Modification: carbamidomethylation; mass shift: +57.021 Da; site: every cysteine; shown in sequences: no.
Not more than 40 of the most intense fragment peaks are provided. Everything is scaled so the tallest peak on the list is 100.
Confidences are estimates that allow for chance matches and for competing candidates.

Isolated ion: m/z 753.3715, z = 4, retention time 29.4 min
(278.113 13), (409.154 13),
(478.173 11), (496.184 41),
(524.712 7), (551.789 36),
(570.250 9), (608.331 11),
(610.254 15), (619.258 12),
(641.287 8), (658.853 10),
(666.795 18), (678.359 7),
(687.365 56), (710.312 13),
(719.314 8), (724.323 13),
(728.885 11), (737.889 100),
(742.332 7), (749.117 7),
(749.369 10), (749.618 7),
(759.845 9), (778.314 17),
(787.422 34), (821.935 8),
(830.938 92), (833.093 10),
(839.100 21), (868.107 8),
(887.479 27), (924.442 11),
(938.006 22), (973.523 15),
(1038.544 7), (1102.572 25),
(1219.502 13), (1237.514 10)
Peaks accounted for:
y10: 1102.572
y10^2+: 551.789
y11^2+ +L: 608.331
y12^2+ +T: 658.853
y13^2+ +G: 687.365
y14^2+ +T: 737.889
y15^2+ +V: 787.422
y16^2+ +S: 830.938
y17^2+ +I: 887.479
y18^2+ +T: 938.006
y19^2+ +A: 973.523
y25^3+: 839.100
y26^3+ +S: 868.107
b2 +YN: 278.113
b3 +M: 409.154
b4 +S: 496.184
b7 +PGQ: 778.314
b12: 1237.514
y13-18^2+: 678.359
y14-18^2+: 728.885
y16-18^2+: 821.935
b4-18: 478.173
b12-18: 1219.502
precursor-17^4+: 749.117
internal PGQGTE: 570.250
precursor-17^4+ iso1: 749.369
precursor-17^4+ iso2: 749.618
Best hit: YNMSPGQGTEATISVTGTLPN(+0.98)GDKVTDKK
Chance of being right: 75%
Alternative assignments: another sequence or form, 25%
Precursor neutral mass: 3009.457 Da

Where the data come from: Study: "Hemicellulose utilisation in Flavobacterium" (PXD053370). Sample origin: Flavobacterium sp. F52. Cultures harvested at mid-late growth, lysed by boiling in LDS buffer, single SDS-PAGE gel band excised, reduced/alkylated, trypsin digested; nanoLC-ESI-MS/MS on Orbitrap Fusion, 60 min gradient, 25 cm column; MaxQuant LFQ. Sample details: material: whole cells; medium: minimal A medium with glucose. Peptides were produced with trypsin as the protease. Note that the instrument was Orbitrap Fusion.